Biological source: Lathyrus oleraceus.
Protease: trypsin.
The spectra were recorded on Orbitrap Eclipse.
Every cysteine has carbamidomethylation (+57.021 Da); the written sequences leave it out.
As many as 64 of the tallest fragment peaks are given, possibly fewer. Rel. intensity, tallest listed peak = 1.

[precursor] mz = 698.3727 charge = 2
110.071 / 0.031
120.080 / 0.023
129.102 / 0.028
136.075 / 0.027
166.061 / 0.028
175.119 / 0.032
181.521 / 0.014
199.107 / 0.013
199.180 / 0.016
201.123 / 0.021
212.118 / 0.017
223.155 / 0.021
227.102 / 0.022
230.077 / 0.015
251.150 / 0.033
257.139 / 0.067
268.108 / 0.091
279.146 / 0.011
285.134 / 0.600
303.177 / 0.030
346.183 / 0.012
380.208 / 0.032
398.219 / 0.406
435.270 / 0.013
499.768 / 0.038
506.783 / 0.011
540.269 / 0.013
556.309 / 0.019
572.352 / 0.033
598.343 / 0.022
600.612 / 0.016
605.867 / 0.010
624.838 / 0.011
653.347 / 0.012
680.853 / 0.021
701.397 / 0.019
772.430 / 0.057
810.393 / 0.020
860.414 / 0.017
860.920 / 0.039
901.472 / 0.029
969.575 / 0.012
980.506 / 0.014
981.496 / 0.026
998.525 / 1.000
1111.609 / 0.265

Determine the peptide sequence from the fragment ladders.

The precursor ion at m/z 698.3727 carries charge 2+, so its neutral mass is 1394.731 Da.

y series, C-terminal end first, starting from the mass of water plus a proton (19.018):
y1 175.119: +156.101 = R
y3 346.183: +171.064 = possibly G + N
y5 572.352: +226.169 = a mass that would fit L/I + L/I
y6 701.397: +129.045 = E
y7 772.430: +71.033 = A
y8 901.472: +129.042 = E
y9 998.525: +97.053 = P
y10 1111.609: +113.084 = L/I
Interval from the last y ion to the full peptide (MH+): 284.13 = possibly F + H

b series (read from the N-terminus; start 1.007, a proton):
b2 285.134: +284.127 = possibly F + H
b3 398.219: +113.085 = L/I

Reading, N- to C-terminus: <gap 284.127>LPEAE<gap 226.169><gap 171.064>R (unresolved stretches are given as masses). L is written for L/I.

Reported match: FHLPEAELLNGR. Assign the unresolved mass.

Gap 284.127 -> FH (284.127)
Gap 226.169 -> LL (226.168)
Gap 171.064 -> NG (171.064)
Total: 1394.731 Da calculated, 1394.731 Da from the precursor.

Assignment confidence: high, 99%
Identified fragments: 110.07 (imm(H)), 120.08 (imm(F)), 175.12 (y1), 199.11 (internal PE-CO), 223.16 (internal HL-CO), 227.10 (internal PE), 251.15 (internal HL), 257.14 (a2), 285.13 (b2), 346.18 (y3), 380.21 (b3-H2O), 398.22 (b3), 499.77 (y9(2+)), 540.27 (internal PEAEL), 556.31 (y10(2+)), 572.35 (y5), 624.84 (y11(2+)), 653.35 (internal PEAELL), 701.40 (y6), 772.43 (y7), 901.47 (y8), 980.51 (y9-H2O), 981.50 (y9-NH3), 998.53 (y9), 1111.61 (y10)